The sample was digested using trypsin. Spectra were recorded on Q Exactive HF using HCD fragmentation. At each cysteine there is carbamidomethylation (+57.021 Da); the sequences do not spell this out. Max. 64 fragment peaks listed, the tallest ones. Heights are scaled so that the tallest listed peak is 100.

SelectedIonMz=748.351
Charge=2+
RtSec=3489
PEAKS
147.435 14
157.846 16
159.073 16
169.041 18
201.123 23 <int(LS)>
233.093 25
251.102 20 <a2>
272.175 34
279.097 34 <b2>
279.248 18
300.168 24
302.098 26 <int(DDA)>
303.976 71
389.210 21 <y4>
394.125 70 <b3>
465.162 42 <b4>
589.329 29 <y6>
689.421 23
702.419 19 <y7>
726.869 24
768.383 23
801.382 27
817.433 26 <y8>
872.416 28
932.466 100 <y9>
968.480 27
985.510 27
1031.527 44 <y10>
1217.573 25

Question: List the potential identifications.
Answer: YDDAVDDLSLNAGK (prob. 99%)

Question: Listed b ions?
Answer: b2, b3 and b4.

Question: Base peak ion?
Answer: m/z 932.466 is assigned as y9, that is, the last 9 residues (DDLSLNAGK), charge 1+.

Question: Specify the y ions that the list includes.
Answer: y4, y6, y7, y8, y9 and y10.

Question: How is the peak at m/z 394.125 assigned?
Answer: Peak at m/z 394.125, assigned b3: the first 3 residues (YDD), charge 1+.